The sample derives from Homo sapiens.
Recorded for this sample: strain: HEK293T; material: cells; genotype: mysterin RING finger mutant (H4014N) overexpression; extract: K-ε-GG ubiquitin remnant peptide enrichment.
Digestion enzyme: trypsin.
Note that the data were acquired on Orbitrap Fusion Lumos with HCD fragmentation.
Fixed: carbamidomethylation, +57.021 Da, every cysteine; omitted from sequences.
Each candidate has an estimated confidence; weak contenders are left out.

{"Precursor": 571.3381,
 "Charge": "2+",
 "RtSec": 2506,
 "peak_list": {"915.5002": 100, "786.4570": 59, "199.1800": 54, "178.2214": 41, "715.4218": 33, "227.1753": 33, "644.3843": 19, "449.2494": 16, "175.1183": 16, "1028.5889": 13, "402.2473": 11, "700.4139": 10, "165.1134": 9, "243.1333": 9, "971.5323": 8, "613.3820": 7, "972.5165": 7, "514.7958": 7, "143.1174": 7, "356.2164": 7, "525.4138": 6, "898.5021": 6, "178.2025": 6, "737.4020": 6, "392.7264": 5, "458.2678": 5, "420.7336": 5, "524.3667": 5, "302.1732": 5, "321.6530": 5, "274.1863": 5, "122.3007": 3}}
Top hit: ILEAAK[GG]QVR (99%)
Modified residues: a diglycine remnant of ubiquitin on K6
Explained intensity: 72%
Bonds covered: 8 of 8
Protein match: Protein SAAL1 (SAAL1, Q96ER3)
Protein positions: 249-257
Organism: Homo sapiens
Order taken from the database: none
Marked peaks: [(915.5002, "y7+"), (786.4570, "y6+"), (199.1800, "a2+"), (715.4218, "y5+"), (227.1753, "b2+"), (644.3843, "y4+"), (449.2494, "y7-H2O++"), (175.1183, "y1+"), (1028.5889, "y8+"), (402.2473, "y3+"), (243.1333, "internal-LE"), (514.7958, "y8++"), (356.2164, "b3+"), (274.1863, "y2+")]